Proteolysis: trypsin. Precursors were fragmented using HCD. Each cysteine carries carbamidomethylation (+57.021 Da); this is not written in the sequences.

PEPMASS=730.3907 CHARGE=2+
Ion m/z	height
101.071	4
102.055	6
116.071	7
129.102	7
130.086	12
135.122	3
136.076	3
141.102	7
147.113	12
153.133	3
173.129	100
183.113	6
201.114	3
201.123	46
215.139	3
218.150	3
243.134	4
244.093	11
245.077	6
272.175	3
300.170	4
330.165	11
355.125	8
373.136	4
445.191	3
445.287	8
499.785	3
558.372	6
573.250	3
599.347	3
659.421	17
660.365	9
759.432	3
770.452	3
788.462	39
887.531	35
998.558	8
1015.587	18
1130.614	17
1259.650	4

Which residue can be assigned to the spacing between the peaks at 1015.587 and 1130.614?
Observed 115.027, residue mass 115.027, matched to aspartate (D).

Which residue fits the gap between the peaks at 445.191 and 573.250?
The two peaks differ by 128.059; this matches glutamine (Q), residue mass 128.059.

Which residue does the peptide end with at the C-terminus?
Lysine (K).

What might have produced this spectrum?
SLEDQVETLRAAK (prob. 99%)

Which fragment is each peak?
147.113: y1 +K; 218.150: y2 +A; 445.287: y4 +RA; 558.372: y5 +L; 659.421: y6 +T; 788.462: y7 +E; 887.531: y8 +V; 1015.587: y9 +Q; 1130.614: y10 +D; 1259.650: y11 +E; 201.123: b2 +SL; 330.165: b3 +E; 445.191: b4 +D; 573.250: b5 +Q; 129.102: y1-H2O; 130.086: y1-NH3; 770.452: y7-H2O; 998.558: y9-NH3; 499.785: y9-NH3^2; 183.113: b2-H2O; 173.129: a2; 215.139: internal TL; 243.134: internal LE; 244.093: internal DQ; 245.077: internal ED; 355.125: internal EDQ-H2O; 373.136: internal EDQ; 101.071: immonium Q; 102.055: immonium E

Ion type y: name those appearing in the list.
y1, y2, y4, y5, y6, y7, y8, y9, y10 and y11.